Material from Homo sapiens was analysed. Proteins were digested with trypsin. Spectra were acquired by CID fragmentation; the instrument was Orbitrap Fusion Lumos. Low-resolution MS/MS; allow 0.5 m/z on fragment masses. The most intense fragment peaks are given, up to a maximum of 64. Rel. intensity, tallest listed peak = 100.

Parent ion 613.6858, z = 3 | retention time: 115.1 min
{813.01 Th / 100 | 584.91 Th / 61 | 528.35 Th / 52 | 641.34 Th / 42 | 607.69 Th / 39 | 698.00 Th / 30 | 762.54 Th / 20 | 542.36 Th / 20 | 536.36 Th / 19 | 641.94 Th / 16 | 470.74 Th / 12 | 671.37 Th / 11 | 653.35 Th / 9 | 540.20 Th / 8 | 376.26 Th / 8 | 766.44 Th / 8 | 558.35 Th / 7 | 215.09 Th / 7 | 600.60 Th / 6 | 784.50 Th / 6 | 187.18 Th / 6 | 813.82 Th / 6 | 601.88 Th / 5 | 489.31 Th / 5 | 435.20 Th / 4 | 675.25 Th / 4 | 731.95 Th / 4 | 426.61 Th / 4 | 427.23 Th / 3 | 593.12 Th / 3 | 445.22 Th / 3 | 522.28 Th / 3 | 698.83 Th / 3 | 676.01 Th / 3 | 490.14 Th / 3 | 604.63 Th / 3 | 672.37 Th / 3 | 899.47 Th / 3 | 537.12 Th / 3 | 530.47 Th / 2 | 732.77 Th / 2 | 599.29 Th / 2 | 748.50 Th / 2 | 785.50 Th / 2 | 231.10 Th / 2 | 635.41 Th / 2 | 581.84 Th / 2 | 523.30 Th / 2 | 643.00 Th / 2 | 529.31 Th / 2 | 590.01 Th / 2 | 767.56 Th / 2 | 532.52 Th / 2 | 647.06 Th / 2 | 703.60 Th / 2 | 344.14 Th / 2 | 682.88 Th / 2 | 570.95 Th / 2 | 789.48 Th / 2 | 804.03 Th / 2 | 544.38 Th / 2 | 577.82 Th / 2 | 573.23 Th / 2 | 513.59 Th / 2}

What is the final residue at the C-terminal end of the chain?
That is lysine (K).

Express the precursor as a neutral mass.
The calculation (m/z − 1.00728) × 3 returns 1838.036 Da.

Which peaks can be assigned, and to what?
376.26 is y1, 435.20 is y5²⁺, 470.74 is y6²⁺, 528.35 is y7²⁺, 584.91 is y8²⁺, 641.34 is y9²⁺, 698.00 is y10²⁺, 762.54 is y11²⁺, 813.01 is y12²⁺, 542.36 is y12³⁺, 215.09 is b2, 445.22 is b4, 558.35 is b5, 671.37 is b6, 784.50 is b7, 899.47 is b8, 536.36 is y12-H2O³⁺, 427.23 is b4-H2O, 540.20 is b5-H2O, 653.35 is b6-H2O, 766.44 is b7-H2O, 187.18 is a2, 607.69 is p-H2O³⁺, 672.37 is b6 13C, 767.56 is b7-H2O 13C, 785.50 is b7 13C

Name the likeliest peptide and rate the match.
TLTELILDAQEHVK[TMT6plex]
Assignment confidence: confident, 99%
Alternative assignments: none in contention

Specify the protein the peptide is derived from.
Nucleolar transcription factor 1 (UBTF, P17480), residues 84 to 97.

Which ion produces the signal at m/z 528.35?
mz=528.35; ion=y7²⁺; description=the last 7 residues (DAQEHVK), charge 2+

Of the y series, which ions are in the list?
y1, y5, y6, y7, y8, y9, y10, y11 and y12.